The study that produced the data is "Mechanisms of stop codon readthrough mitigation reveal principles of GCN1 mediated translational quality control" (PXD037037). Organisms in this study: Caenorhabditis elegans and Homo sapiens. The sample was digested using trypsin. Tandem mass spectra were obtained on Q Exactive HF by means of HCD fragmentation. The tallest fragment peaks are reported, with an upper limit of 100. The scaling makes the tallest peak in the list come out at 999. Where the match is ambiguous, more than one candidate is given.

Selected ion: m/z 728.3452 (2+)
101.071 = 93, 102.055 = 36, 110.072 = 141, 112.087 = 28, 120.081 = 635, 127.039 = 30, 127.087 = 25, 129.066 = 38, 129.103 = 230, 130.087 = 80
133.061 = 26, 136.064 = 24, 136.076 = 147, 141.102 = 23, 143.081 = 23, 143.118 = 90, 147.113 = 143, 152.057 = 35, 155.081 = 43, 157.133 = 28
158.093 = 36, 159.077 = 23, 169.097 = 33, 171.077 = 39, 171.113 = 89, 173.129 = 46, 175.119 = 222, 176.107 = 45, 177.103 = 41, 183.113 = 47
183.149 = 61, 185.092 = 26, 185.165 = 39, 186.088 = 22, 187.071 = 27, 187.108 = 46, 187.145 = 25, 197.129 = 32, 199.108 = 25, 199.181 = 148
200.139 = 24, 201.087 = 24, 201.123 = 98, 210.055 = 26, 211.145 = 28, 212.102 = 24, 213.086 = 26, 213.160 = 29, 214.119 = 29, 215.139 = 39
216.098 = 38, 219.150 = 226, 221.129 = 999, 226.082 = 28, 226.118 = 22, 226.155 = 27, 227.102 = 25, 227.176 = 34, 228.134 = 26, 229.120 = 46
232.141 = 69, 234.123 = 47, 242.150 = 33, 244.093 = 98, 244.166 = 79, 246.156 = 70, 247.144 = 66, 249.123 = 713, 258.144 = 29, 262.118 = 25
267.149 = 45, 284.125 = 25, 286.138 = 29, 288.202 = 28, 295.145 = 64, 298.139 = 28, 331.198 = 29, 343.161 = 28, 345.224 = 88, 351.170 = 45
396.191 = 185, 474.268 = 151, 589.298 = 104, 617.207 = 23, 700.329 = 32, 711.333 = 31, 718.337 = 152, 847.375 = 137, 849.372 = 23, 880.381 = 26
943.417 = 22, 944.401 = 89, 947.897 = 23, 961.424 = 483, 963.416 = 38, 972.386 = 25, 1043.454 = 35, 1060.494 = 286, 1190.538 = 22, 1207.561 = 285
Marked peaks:
mz,ion
175.119,y1
246.156,y2
345.224,y3
474.268,y4
589.298,y5
718.337,y6
847.375,y7
961.424,y8
1060.494,y9
1207.561,y10
249.123,b2
396.191,b3
158.093,y1-NH3
700.329,y6-H2O
943.417,y8-H2O
944.401,y8-NH3
1190.538,y10-NH3
849.372,b7-H2O
221.129,a2
143.118,VA-CO internal
171.113,VA internal
201.123,EV-CO internal
214.119,VN internal
216.098,NE-CO internal
219.150,FV-CO internal
226.082,NE-H2O internal
229.120,EV internal
244.093,NE internal
247.144,FV internal
267.149,FF-CO internal
295.145,FF internal
343.161,VNE internal
102.055,imm(E)
112.087,imm(R-NH3)
120.081,imm(F)
Possible sequences:
- TFFVNEEDEVAR (almost certain, 99%)
PTMs: none
Calculated monoisotopic mass: 1454.6678 Da
Mass error: +5.5 ppm
Protein's organism: Caenorhabditis elegans
Stretches of unproven order: T1-F2